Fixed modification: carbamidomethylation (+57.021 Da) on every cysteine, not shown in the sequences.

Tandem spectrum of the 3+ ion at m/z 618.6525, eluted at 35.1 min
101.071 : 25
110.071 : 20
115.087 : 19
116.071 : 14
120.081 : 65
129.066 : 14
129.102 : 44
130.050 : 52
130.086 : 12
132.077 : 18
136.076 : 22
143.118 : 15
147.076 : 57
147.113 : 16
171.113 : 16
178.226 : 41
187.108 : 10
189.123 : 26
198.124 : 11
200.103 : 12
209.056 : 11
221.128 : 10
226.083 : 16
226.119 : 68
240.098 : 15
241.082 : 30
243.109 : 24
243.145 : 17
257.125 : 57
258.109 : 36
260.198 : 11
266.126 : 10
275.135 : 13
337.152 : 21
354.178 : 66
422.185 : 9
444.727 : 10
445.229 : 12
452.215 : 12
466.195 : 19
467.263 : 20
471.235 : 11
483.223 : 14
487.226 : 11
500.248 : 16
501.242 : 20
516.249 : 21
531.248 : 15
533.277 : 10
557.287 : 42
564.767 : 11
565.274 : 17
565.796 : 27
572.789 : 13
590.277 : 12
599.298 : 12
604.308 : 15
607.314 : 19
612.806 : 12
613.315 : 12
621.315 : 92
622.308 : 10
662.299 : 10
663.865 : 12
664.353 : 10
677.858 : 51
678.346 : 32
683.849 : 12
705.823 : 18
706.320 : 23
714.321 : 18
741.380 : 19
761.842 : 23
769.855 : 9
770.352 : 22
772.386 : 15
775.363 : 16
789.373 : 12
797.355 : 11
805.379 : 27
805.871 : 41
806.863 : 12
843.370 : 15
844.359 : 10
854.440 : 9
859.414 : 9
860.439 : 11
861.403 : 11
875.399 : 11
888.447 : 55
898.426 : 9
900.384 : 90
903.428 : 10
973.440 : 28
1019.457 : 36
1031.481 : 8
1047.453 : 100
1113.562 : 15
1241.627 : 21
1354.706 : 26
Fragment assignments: Q immonium 101.071, H immonium 110.071, F immonium 120.081, y1-H2O 129.066, y1-NH3 130.050, y1 147.076, y2-H2O 257.125, y2-NH3 258.109, y2 275.135, internal PQQ 354.178, b7++ 444.727, internal PQQL 467.263, y4-NH3 483.223, y4 500.248, b9++ 557.287, b10-NH3++ 612.806, b5 613.315, b10++ 621.315, b11++ 677.858, b6 741.380, internal PHQHQF 775.363, b14++ 854.440, b7 888.447, b9 1113.562, b10 1241.627, b11 1354.706
Candidate: LPHQHQFPQQLPQQQ - 99%
Modifications: none | Mass error: +1.3 ppm | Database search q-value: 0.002 | Precursor neutral mass: 1852.936 Da | Residues the ladder does not order: L1-H5, P8-Q9, P12-Q13

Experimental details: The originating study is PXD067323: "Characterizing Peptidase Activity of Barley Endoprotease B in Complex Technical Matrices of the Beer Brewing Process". Species in the dataset: Hordeum vulgare subsp. vulgare and Komagataella phaffii. The study characterises the cleavage specificity of recombinant barley endoprotease B, secreted by Komagataella phaffii, in four brewing matrices (raw barley, malt, wort and beer). Matrix extracts were incubated in triplicate with the enzyme or with water as a reference. Released peptides were analysed by peptidomics to derive cleavage motifs and gluten peptide hydrolysis. Keep in mind that nobody digested this sample with a protease before measuring it. Tandem mass spectra were obtained on Orbitrap Fusion Lumos by means of HCD fragmentation.